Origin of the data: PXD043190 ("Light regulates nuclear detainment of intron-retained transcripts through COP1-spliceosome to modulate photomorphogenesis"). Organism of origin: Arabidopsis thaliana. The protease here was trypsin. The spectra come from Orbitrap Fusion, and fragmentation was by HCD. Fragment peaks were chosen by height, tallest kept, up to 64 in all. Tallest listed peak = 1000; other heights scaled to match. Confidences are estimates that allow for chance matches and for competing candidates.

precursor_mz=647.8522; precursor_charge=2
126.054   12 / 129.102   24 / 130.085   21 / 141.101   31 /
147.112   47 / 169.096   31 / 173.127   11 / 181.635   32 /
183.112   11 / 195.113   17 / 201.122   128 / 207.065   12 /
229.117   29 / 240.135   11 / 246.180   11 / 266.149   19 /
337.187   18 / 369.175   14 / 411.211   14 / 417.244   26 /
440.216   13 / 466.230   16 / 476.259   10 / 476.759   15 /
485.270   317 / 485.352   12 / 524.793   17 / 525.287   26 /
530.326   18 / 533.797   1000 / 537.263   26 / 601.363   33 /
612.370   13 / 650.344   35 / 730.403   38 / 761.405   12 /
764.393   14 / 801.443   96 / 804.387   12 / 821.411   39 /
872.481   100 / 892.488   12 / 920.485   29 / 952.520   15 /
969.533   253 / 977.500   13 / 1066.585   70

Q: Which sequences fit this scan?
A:
1) DIPPAAEALNGVK (prob. 99%)

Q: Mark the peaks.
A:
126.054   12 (?) / 129.102   24 (y1-H2O) / 130.085   21 (y1-NH3) / 141.101   31 (int. PA-CO) /
147.112   47 (y1) / 169.096   31 (int. PA) / 173.127   11 (?) / 181.635   32 (?) /
183.112   11 (?) / 195.113   17 (int. PP) / 201.122   128 (a2) / 207.065   12 (?) /
229.117   29 (b2) / 240.135   11 (int. PAA) / 246.180   11 (y2) / 266.149   19 (int. PPA) /
337.187   18 (int. PPAA) / 369.175   14 (int. PAAE) / 411.211   14 (?) / 417.244   26 (y4) /
440.216   13 (?) / 466.230   16 (int. PPAAE) / 476.259   10 (?) / 476.759   15 (y10-NH3 2+) /
485.270   317 (y10 2+) / 485.352   12 (?) / 524.793   17 (y11-H2O 2+) / 525.287   26 (y11-NH3 2+) /
530.326   18 (y5) / 533.797   1000 (y11 2+) / 537.263   26 (int. PPAAEA) / 601.363   33 (y6) /
612.370   13 (?) / 650.344   35 (?) / 730.403   38 (y7) / 761.405   12 (?) /
764.393   14 (?) / 801.443   96 (y8) / 804.387   12 (?) / 821.411   39 (?) /
872.481   100 (y9) / 892.488   12 (?) / 920.485   29 (?) / 952.520   15 (?) /
969.533   253 (y10) / 977.500   13 (?) / 1066.585   70 (y11)

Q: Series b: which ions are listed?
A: b2.

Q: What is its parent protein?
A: Malate dehydrogenase 1, cytoplasmic (MDH1, P93819), residues 43 to 55 (not unique: other genes encoding it, 2).